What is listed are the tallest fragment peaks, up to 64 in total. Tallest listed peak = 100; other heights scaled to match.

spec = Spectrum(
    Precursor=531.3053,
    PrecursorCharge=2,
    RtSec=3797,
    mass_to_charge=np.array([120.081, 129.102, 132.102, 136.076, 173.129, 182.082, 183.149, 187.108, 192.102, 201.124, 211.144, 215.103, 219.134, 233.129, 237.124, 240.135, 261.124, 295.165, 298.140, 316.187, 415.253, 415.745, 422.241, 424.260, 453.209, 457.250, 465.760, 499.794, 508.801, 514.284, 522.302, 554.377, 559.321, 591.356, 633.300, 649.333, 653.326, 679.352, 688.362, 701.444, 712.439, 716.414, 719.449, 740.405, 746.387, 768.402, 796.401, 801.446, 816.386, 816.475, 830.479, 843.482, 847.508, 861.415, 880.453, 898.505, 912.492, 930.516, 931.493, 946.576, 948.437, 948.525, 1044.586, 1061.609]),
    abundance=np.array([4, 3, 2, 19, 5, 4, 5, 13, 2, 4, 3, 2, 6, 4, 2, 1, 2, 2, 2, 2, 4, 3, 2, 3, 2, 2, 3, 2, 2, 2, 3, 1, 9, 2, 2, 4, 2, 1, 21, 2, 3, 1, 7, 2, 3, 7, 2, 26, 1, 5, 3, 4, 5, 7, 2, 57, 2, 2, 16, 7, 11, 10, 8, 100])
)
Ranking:
  DVQKKLMSL 0.99
Modifications: none
Chemical formula: C46H84N12O14S
Theoretical neutral mass: 1060.5951 Da
Backbone bonds with an ion: 7 of 8
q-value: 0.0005
Measured neutral mass: 1060.596 Da
Residues whose order the peaks leave open: K5-L6
Interpreted peaks:
* 132.102 = y1
* 219.134 = y2
* 591.356 = y5
* 719.449 = y6
* 847.508 = y7
* 424.260 = y7²⁺
* 946.576 = y8
* 215.103 = b2
* 712.439 = b6
* 843.482 = b7
* 422.241 = b7²⁺
* 930.516 = b8
* 465.760 = b8²⁺
* 201.124 = y2-H2O
* 701.444 = y6-H2O
* 830.479 = y7-NH3
* 415.253 = y7-H2O²⁺
* 415.745 = y7-NH3²⁺
* 912.492 = b8-H2O
* 457.250 = b8-NH3²⁺
* 187.108 = a2
* 522.302 = prec-H2O²⁺
* 1061.609 = prec
Apparently also in the isolation window: YPLESRPSL (2+, m/z 531.29): b2 261.124, y3 316.187, y5 559.321, y6 688.362, b6 746.387, y7 801.446, y8 898.505

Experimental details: Sample source (organism): Homo sapiens. Sample details: material: primary tumor tissue (colon); clinical group: colorectal adenocarcinoma; extract: HLA class I peptides (W6/32 immunoprecipitation). Proteolytic digestion was not part of the sample preparation. Acquisition instrument: Orbitrap Ascend.